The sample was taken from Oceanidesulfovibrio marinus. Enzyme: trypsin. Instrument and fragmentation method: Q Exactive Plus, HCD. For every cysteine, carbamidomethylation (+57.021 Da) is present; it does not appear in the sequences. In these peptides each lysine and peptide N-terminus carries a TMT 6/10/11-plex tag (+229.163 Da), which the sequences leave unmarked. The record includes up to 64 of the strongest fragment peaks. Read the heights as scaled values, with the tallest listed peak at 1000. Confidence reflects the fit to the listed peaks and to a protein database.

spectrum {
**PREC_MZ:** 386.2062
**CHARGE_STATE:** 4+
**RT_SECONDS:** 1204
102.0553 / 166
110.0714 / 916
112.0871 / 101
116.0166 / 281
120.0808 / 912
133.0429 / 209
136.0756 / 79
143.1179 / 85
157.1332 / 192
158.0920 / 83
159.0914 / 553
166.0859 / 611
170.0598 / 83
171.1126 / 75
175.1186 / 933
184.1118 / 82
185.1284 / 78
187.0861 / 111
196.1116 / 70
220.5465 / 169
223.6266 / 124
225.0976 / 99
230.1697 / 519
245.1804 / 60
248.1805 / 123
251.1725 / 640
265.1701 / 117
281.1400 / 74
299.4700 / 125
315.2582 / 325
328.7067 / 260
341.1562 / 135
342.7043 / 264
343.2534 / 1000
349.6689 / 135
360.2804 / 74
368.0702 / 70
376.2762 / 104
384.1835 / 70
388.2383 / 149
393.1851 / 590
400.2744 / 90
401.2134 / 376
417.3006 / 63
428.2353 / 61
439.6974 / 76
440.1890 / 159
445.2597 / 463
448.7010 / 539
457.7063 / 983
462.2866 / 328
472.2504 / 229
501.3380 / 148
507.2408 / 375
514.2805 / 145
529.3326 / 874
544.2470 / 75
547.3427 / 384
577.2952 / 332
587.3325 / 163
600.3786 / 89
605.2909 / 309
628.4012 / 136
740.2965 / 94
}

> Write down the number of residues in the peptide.
Length: 10 residues.

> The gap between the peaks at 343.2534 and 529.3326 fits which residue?
The gap comes to 186.0792. The residue that fits is tryptophan (W), residue mass 186.0793.

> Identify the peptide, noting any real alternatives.
LWVESHDRDR (99%)

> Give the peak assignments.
{"102.06": "E immonium", "110.07": "H immonium", "112.09": "R-NH3 immonium", "158.09": "y1-NH3", "159.09": "W immonium", "175.12": "y1", "223.63": "y3++", "225.10": "int(SH)", "230.17": "cleaved tag", "281.14": "y4++", "315.26": "a1", "341.16": "y5-NH3++", "343.25": "b1", "349.67": "y5++", "384.18": "y6-H2O++", "393.19": "y6++", "428.24": "y3-H2O", "448.70": "y7-H2O++", "457.71": "y7++", "501.34": "a2", "507.24": "y8++", "529.33": "b2", "544.25": "y4-NH3", "628.40": "b3"}